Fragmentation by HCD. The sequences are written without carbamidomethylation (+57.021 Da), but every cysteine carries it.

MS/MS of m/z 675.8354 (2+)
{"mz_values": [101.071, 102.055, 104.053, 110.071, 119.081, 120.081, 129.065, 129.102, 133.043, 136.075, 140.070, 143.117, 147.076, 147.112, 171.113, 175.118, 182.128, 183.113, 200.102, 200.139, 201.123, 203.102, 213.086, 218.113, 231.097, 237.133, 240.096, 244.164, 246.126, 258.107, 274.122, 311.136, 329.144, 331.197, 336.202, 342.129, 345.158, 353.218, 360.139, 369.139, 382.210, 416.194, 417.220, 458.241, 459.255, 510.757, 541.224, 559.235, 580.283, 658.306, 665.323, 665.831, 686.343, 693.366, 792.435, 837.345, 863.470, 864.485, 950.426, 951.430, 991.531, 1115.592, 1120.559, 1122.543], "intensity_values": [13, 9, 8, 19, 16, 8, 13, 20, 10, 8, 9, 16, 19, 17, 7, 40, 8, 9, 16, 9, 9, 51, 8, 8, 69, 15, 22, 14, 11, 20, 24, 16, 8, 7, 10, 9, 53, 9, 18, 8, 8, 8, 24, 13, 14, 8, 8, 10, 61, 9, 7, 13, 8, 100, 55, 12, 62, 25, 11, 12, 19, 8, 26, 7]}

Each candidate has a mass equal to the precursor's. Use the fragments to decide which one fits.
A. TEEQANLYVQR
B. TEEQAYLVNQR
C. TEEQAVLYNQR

The answer is C. In terms of matched b and y ions, the counts are 8 for A, 9 for B and 11 for C.

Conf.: 0.99
Matched peaks:
| m/z | ion |
|---|---|
| 693.366 | y5 |
| 231.097 | b2 |
| 863.470 | y7 |
| 580.283 | y4 |
| 792.435 | y6 |
| 203.102 | a2 |
| 175.118 | y1 |
| 417.220 | y3 |
| 240.096 | int(EQ-H2O) |
| 258.107 | int(EQ) |
| 991.531 | y8 |
| 360.139 | b3 |
| 311.136 | int(EQA-H2O) |
| 143.117 | int(AV-CO) |
| 200.102 | int(QA) |
| 101.071 | Q immonium |
| 559.235 | b5 |
| 658.306 | b6 |
| 342.129 | b3-H2O |
| 102.055 | E immonium |
| 136.075 | Y immonium |
| 213.086 | b2-H2O |
| 541.224 | b5-H2O |
| 329.144 | int(EQA) |
| 171.113 | int(AV) |